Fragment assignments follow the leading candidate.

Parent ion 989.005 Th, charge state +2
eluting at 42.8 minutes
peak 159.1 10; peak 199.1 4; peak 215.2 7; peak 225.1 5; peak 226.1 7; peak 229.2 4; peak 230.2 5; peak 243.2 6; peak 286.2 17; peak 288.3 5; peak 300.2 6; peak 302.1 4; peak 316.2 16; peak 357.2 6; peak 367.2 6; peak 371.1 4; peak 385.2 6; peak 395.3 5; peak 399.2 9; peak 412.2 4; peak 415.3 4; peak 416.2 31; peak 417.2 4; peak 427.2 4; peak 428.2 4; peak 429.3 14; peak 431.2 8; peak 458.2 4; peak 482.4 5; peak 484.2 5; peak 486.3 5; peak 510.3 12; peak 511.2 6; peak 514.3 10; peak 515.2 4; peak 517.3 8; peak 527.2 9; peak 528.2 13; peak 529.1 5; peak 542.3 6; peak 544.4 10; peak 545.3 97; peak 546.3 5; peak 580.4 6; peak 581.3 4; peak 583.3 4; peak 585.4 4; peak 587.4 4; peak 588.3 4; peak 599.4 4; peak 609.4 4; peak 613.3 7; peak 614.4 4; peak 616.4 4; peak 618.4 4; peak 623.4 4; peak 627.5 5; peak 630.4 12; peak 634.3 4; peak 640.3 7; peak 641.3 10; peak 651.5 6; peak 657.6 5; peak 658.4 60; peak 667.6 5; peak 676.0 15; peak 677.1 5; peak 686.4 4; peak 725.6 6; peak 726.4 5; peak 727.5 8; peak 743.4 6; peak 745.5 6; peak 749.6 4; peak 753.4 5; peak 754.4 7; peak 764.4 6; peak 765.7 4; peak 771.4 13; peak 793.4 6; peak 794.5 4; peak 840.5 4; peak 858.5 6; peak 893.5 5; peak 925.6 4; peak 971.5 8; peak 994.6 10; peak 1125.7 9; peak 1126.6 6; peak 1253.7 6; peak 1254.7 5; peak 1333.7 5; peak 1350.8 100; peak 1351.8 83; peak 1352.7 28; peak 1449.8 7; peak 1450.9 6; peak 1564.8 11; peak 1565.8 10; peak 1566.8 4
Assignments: 215.2 a2, 225.1 b2-H2O, 243.2 b2, 288.3 y2, 300.2 b3, 395.3 b4-H2O, 399.2 y3-H2O, 510.3 b5-H2O, 528.2 b5, 529.1 b5 iso1, 580.4 y4, 599.4 a6, 609.4 b6-H2O, 651.5 y5, 676.0 y11^2+, 764.4 y6, 893.5 y7, 994.6 y8, 1125.7 y9, 1126.6 y9 iso1, 1253.7 y10, 1254.7 y10 iso1, 1333.7 y11-NH3, 1350.8 y11, 1351.8 y11 iso1, 1449.8 y12, 1450.9 y12 iso1, 1564.8 y13, 1565.8 y13 iso1
Ranked matches:
1) EIGLDVPQMTELAYELR, 99%
Molecular formula: C87H141N21O29S | Theoretical neutral mass: 1975.9925 Da | Explained intensity: 38% | Bonds covered: 13 of 16 | Residues whose order the peaks leave open: E1-I2, Y14-E15, L16-R17

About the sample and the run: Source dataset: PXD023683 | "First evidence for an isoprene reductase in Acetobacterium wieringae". Experimental condition: organism: enrichment culture (Acetobacterium wieringae and Comamonas sp.); material: cells; medium: H2/bicarbonate minimal medium; treatment: no isoprene; time: 10 days. Proteins were cut into peptides with trypsin. Spectra from Orbitrap Fusion Lumos, fragmentation method HCD. Expect fragment mass errors of up to 0.5 m/z.